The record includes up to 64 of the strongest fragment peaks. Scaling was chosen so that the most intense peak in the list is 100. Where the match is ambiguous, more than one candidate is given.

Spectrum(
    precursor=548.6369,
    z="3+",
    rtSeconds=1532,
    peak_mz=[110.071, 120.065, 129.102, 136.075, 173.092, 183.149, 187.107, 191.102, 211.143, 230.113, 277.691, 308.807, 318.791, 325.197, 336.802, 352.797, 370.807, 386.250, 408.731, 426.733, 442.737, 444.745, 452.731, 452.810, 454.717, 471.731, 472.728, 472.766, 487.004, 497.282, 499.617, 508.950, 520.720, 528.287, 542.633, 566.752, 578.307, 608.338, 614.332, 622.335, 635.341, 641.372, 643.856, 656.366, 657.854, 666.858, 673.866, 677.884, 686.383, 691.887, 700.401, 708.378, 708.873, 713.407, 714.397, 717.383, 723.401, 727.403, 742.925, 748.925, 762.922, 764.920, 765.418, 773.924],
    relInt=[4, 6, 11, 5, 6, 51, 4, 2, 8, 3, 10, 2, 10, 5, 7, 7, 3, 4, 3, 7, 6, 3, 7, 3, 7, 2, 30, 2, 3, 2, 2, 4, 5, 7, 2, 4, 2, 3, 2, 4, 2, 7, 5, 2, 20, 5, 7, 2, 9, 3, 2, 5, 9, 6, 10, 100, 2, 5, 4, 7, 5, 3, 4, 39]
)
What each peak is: 717.383 y15++, 183.149 a2, 773.924 y16++, 708.873 y15-NH3++, 211.143 b2, 673.866 y14++, 120.065 y1, 173.092 y2-H2O, 727.403 b15++, 708.378 y15-H2O++, 136.075 Imm-Y, 325.197 internal-ARP, 762.922 b16++, 765.418 y16-NH3++, 764.920 y16-H2O++, 608.338 y12-NH3++, 691.887 b14++, 191.102 y2, 542.633 precursor-H2O+++, 656.366 b13++
First choice: PISGGGYRARPAKAAAT
Probability: 90%
Other candidates: none
Modified residues: none
Error: -0.9 ppm
Explained intensity: 52%
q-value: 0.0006
From protein: Fibrinogen beta chain (FGB, P02675)
Location: 65-81
Organism: Homo sapiens
Observed mass: 1642.889 Da
Order taken from the database: G4-K13

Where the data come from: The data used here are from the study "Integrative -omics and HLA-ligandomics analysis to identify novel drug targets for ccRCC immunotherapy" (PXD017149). This sample is of Homo sapiens origin. Sample details: material: tumor tissue; clinical group: clear cell renal cell carcinoma; extract: HLA class II peptides (Tü39 and L243 immunoprecipitation). The peptides under study were measured in the absence of a protease digestion step. The peptide ions were fragmented by HCD; the mass spectrometer was LTQ Orbitrap.